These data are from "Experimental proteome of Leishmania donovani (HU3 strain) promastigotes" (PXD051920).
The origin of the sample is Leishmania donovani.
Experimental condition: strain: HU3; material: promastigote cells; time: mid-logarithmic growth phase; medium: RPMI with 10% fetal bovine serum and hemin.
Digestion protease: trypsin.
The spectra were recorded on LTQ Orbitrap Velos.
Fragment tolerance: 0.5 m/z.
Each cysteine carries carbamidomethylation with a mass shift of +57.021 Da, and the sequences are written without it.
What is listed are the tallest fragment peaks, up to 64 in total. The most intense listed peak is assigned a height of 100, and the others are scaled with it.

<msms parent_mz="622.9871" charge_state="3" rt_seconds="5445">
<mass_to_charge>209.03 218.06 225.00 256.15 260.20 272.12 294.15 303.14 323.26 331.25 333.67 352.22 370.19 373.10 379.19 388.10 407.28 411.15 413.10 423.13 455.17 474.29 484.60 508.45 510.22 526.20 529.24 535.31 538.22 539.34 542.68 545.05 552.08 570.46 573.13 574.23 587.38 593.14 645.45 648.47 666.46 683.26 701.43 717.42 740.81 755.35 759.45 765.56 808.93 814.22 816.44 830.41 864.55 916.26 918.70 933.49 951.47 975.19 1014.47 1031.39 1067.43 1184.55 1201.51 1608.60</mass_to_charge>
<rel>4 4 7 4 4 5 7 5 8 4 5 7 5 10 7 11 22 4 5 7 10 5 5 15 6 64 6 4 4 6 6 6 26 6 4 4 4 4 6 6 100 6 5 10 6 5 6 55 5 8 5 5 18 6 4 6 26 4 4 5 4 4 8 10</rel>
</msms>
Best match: YSHACCHSVVPPVLLK (high)
Modifications: only the fixed ones; Measured neutral mass: 1865.939 Da
Peak assignments: 666.46 y6, 765.56 y7, 552.08 b9++, 951.47 y9, 864.55 y8, 388.10 b3, 373.10 y3, 455.17 y4-NH3, 1201.51 b10, 916.26 b7, 648.47 y6-H2O, 545.05 y10++, 333.67 y6++, 370.19 b3-H2O, 808.93 y14++, 260.20 y2